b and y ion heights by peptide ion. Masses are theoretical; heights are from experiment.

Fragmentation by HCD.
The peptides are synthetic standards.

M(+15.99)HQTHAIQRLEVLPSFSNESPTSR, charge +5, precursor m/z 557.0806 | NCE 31
175.119  86 <y1>
230.629  279 <y4++>
262.151  50 <y2>
274.145  37 <y5++>
285.102  53 <b2>
326.137  31 <b5++>
361.656  27 <b6++>
363.199  140 <y3>
413.160  21 <b3>
454.563  46 <b11+++>
460.251  999 <y4>
487.586  131 <b12+++>
525.280  187 <b13+++>
547.283  519 <y5>
557.631  71 <b14+++>
560.277  18 <b9++>
586.642  61 <b15+++>
616.819  18 <b10++>
651.267  13 <b5>
676.326  166 <y6>
681.341  261 <b11++>
730.875  546 <b12++>
787.417  754 <b13++>
790.369  96 <y7>
835.388  11 <b7>
835.943  11 <b14++>
877.401  35 <y8>
879.459  212 <b15++>
952.994  37 <b16++>
996.510  11 <b17++>
1053.531  11 <b18++>

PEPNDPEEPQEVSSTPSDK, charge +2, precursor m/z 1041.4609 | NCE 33
147.113  53 <y1>
227.103  415 <b2>
262.140  107 <y2>
324.155  37 <b3>
349.172  97 <y3>
446.225  999 <y4>
547.272  154 <y5>
553.225  534 <b5>
587.783  63 <y11++>
634.304  145 <y6>
721.336  473 <y7>
765.352  120 <y14++>
779.321  48 <b7>
820.405  205 <y8>
908.363  148 <b8>
928.413  228 <y17++>
949.447  83 <y9>
1077.506  38 <y10>
1174.559  889 <y11>
1262.517  36 <b11>
1303.601  129 <y12>
1432.644  52 <y13>
1529.697  510 <y14>
1644.724  34 <y15>

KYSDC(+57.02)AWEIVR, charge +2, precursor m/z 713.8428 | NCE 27
175.119  196 <y1>
274.187  88 <y2>
292.166  212 <b2>
379.198  48 <b3>
387.271  124 <y3>
467.234  11 <y7++>
494.225  352 <b4>
516.314  119 <y4>
520.711  12 <b8++>
649.795  83 <y10++>
654.255  24 <b5>
702.393  232 <y5>
725.292  57 <b6>
773.430  166 <y6>
911.372  45 <b7>
933.461  478 <y7>
1040.414  69 <b8>
1048.488  194 <y8>
1135.520  999 <y9>
1153.498  69 <b9>
1252.567  66 <b10>
1298.583  666 <y10>

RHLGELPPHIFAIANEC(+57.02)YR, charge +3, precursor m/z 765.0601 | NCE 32
175.119  100 <y1>
297.161  60 <b5++>
353.703  234 <b6++>
402.230  577 <b7++>
450.756  97 <b8++>
498.213  27 <y3>
519.286  999 <b9++>
575.828  304 <b10++>
593.315  233 <b5>
649.362  184 <b11++>
684.880  246 <b12++>
706.399  689 <b6>
741.298  119 <y5>
741.422  31 <b13++>
776.941  24 <b14++>
794.390  101 <y13++>
803.452  85 <b7>
812.336  294 <y6>
925.420  265 <y7>
996.457  321 <y8>
1037.564  96 <b9>
1143.525  655 <y9>
1256.609  198 <y10>
1393.668  36 <y11>

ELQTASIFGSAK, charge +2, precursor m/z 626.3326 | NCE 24
147.113  38 <y1>
218.150  60 <y2>
243.134  166 <b2>
305.182  59 <y3>
355.198  5 <y7++>
362.203  220 <y4>
371.193  191 <b3>
390.716  11 <y8++>
441.240  7 <y9++>
472.240  84 <b4>
505.269  380 <y10++>
509.272  429 <y5>
543.277  80 <b5>
561.811  41 <y11++>
622.356  246 <y6>
630.309  20 <b6>
709.388  999 <y7>
743.393  7 <b7>
780.425  565 <y8>
881.473  883 <y9>
890.462  8 <b8>
1009.531  293 <y10>
1034.515  4 <b10>
1122.615  4 <y11>

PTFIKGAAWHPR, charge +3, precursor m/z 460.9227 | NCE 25
175.119  45 <y1>
199.108  256 <b2>
205.119  84 <y3++>
272.172  331 <y2>
298.159  77 <y4++>
333.677  63 <y5++>
346.176  99 <b3>
369.196  23 <y6++>
397.706  151 <y7++>
409.231  269 <y3>
459.260  64 <b4>
461.754  563 <y8++>
486.769  70 <b9++>
518.296  267 <y9++>
555.298  60 <b10++>
591.830  909 <y10++>
595.310  205 <y4>
642.354  999 <y11++>
666.347  146 <y5>
715.414  27 <b7>
737.384  65 <y6>
786.451  27 <b8>
794.406  328 <y7>
922.501  99 <y8>
972.530  46 <b9>
1035.585  18 <y9>

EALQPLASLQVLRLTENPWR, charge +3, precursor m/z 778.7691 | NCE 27
175.119  25 <y1>
201.087  96 <b2>
314.171  59 <b3>
442.230  43 <b4>
572.294  38 <y4>
706.394  20 <y11++>
762.936  22 <y12++>
806.452  78 <y13++>
841.970  75 <y14++>
898.513  54 <y15++>
939.028  30 <b17++>
947.039  999 <y16++>
1011.068  132 <y17++>

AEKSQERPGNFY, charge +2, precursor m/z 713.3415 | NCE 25
182.081  21 <y1>
201.087  67 <b2>
329.150  47 <y2>
329.182  69 <b3>
416.214  98 <b4>
544.273  64 <b5>
549.270  189 <b10++>
597.267  301 <y5>
613.302  959 <y10++>
622.805  448 <b11++>
673.315  110 <b6>
677.823  173 <y11++>
753.368  226 <y6>
829.416  357 <b7>
882.410  216 <y7>
983.490  26 <b9>
1010.469  282 <y8>
1097.501  999 <y9>
1225.596  145 <y10>

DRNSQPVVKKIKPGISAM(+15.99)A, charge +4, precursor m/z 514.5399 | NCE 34
237.090  63 <y2>
272.135  17 <b2>
301.138  136 <b5++>
349.664  159 <b6++>
386.178  50 <b3>
399.199  57 <b7++>
448.733  16 <b8++>
452.252  13 <y9++>
465.281  82 <b12+++>
473.210  107 <b4>
516.639  24 <b14+++>
554.333  88 <b15+++>
576.828  91 <b10++>
583.344  188 <b16+++>
595.341  25 <y17+++>
601.269  513 <b5>
607.023  999 <b17+++>
633.370  115 <b11++>
656.035  90 <b18+++>
697.417  57 <b12++>
774.454  19 <b14++>
797.390  123 <b7>
830.996  39 <b15++>
896.458  67 <b8>
1024.553  16 <b9>